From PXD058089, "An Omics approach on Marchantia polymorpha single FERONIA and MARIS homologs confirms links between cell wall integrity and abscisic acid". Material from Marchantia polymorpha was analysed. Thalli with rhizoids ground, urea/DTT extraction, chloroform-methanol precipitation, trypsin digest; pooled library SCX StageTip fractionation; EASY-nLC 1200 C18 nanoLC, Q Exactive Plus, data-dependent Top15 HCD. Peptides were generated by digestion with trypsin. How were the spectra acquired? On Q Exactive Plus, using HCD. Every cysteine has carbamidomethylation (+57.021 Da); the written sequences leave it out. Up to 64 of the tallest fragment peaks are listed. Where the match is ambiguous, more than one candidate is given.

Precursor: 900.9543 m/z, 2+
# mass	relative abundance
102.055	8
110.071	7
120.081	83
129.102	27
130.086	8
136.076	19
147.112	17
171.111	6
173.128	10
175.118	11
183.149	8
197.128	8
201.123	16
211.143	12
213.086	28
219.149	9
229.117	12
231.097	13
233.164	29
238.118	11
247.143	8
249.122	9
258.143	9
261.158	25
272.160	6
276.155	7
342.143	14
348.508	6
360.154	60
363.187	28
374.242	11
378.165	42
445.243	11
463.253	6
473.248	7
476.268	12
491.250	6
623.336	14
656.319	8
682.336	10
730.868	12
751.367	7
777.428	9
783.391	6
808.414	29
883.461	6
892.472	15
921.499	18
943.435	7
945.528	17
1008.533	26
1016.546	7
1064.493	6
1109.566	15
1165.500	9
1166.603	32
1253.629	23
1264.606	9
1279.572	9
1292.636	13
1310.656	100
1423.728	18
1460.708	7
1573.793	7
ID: ETFIGSGTSLGQFLSEK - almost certain
Modified residues: none
Precursor error: -0.1 ppm
Intensity explained: 70%
Measured neutral mass: 1799.894 Da
Annotated peaks: 147.11 -> y1+ | 276.16 -> y2+ | 363.19 -> y3+ | 476.27 -> y4+ | 623.34 -> y5+ | 808.41 -> y7+ | 921.50 -> y8+ | 1008.53 -> y9+ | 1109.57 -> y10+ | 1166.60 -> y11+ | 1253.63 -> y12+ | 1310.66 -> y13+ | 1423.73 -> y14+ | 231.10 -> b2+ | 378.17 -> b3+ | 491.25 -> b4+ | 129.10 -> y1-H2O+ | 130.09 -> y1-NH3+ | 258.14 -> y2-H2O+ | 1292.64 -> y13-H2O+ | 213.09 -> b2-H2O+ | 360.15 -> b3-H2O+ | 102.06 -> a1+ | 463.25 -> a4+ | 171.11 -> internal IG | 173.13 -> internal SL-CO | 201.12 -> internal SL | 233.16 -> internal FI-CO | 249.12 -> internal TF | 261.16 -> internal FI | 120.08 -> immonium F